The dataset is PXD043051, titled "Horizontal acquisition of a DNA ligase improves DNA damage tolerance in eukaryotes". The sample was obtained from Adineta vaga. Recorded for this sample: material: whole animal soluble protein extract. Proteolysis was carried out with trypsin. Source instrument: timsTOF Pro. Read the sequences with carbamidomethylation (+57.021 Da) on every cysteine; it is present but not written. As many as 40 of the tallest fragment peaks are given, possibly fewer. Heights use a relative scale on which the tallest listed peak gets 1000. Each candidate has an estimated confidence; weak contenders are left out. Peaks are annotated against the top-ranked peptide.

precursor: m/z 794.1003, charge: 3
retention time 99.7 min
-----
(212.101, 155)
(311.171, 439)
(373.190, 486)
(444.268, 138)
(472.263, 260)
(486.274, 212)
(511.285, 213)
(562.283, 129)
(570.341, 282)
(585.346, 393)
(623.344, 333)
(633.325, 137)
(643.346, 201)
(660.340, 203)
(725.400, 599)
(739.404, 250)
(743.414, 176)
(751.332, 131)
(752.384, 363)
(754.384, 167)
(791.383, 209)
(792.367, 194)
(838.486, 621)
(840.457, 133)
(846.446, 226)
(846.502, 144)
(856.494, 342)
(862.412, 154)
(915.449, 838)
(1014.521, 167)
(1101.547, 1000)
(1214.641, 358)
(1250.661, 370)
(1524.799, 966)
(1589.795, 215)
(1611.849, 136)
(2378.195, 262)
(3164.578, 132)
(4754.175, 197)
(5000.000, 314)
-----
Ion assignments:
mz,ion
623.34,y5
752.38,y6 +E
915.45,y7 +Y
1014.52,y8 +V
1101.55,y9 +S
1214.64,y10 +L
1524.80,y13 +PNV
373.19,b3 +VCL
472.26,b4 +V
585.35,b5 +I
743.41,b7 +GT
856.49,b8 +I
754.38,y13-NH3^2
725.40,b7-H2O
838.49,b8-H2O
444.27,a4
311.17,internal-PNV
486.27,internal-CLVI
Candidates:
  VCLVIGTIPNVLSVYEFLSEK, very strong
PTMs: only the fixed ones; Elemental formula: C110H178N24O32S; Monoisotopic mass: 2379.2760 Da; Mass error: +1.3 ppm; Bonds covered: 11 of 20; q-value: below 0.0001; Observed mass: 2379.279 Da; Order taken from the database: V1-L3, G6-T7, P9-V11, F17-K21